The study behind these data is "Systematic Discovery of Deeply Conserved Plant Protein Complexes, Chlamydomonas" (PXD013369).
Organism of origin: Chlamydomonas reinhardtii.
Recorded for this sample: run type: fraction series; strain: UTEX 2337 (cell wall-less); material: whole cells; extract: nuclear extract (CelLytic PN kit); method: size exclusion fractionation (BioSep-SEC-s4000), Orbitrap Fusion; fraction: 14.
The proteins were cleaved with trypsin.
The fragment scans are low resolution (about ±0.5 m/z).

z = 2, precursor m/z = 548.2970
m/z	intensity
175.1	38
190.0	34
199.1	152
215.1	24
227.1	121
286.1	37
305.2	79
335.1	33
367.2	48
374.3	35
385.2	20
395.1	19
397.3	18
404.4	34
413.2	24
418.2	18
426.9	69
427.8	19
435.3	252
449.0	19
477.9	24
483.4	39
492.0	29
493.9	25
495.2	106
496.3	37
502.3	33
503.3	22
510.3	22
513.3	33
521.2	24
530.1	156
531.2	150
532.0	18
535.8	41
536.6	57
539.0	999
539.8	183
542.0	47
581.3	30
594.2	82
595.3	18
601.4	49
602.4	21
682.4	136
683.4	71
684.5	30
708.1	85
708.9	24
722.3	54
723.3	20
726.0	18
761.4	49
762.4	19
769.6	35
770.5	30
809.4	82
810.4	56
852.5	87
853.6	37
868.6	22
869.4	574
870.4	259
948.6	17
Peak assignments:
199.1 → a2
227.1 → b2
335.1 → y3
374.3 → b3
435.3 → y7++
495.2 → y4
496.3 → y4 13C
502.3 → b4
539.0 → precursor-H2O++
594.2 → y5
595.3 → y5 13C
601.4 → b5
602.4 → b5 13C
722.3 → y6
723.3 → y6 13C
761.4 → b6
762.4 → b6 13C
869.4 → y7
870.4 → y7 13C
Putative IDs:
- LIFQVC[+57.0215]TSK (confident, 99%)
Elemental formula: C49H82N12O14S
Calculated mass: 1094.5794 Da
Precursor error: +0.0 ppm
Explained intensity: 58%
Observed mass: 1094.579 Da